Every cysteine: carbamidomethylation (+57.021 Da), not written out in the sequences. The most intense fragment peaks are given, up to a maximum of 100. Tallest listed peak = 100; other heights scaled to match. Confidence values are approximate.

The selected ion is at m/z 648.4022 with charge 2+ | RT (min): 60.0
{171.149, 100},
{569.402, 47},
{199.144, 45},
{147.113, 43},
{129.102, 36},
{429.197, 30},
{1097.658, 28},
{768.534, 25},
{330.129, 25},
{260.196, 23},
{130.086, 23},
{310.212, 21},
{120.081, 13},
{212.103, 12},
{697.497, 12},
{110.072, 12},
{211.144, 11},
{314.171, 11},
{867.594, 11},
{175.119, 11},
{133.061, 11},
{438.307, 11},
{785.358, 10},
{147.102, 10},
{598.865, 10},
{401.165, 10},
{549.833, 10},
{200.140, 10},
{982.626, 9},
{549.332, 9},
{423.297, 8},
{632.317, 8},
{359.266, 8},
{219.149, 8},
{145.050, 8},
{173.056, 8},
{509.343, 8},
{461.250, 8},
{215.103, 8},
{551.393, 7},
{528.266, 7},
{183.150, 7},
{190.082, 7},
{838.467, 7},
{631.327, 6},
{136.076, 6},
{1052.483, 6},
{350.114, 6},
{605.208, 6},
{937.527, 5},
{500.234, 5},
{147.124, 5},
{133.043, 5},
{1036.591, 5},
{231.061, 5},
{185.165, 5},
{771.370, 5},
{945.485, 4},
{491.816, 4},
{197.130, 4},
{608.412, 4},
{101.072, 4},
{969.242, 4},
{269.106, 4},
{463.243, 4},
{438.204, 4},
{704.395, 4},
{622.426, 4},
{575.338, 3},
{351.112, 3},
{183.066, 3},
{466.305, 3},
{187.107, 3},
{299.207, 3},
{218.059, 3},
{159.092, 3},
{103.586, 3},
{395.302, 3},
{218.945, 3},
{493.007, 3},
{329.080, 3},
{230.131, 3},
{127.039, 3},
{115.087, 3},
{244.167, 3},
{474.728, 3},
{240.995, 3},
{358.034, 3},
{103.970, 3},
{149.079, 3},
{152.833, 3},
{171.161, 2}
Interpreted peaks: y_1 +K (147.113), y_2 +I (260.196), y_3 +V (359.266), y_5 +PI (569.402), y_6 +K (697.497), y_7 +A (768.534), y_8 +V (867.594), y_9 +D (982.626), y_9++ (491.816), y_10 +D (1097.658), y_10++ (549.332), y_11++ +V (598.865), b_2 +VV (199.144), b_3 +D (314.171), b_4 +D (429.197), b_5 +V (528.266), b_9 (937.527), b_10 +V (1036.591), b_11++ +I (575.338), y_1-H2O (129.102), y_1-NH3 (130.086), a_2 (171.149), int. PI-CO (183.150), int. VD-CO (187.107), int. AK (200.140), int. PI (211.144), int. VD (215.103), int. DD (231.061), int. VAK (299.207), int. PIV (310.212), int. VDD (330.129), int. DDVA (401.165), int. PIVI (423.297), int. KPIV (438.307), y_10++ M+1 (549.833)
What it could be:
#1 VVDDVAKPIVIK - 0.99
Formula: C60H106N14O17 | Explained intensity: 68% | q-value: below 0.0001 | From protein: Uncharacterized protein (CHLRE_01g025400v5, A0A2K3E6E5) | Species: Chlamydomonas reinhardtii | Measured neutral mass: 1294.790 Da

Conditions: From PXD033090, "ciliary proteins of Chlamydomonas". Sample from Chlamydomonas reinhardtii. The digest was prepared with trypsin. Fragment spectra were generated by HCD and measured on Q Exactive HF.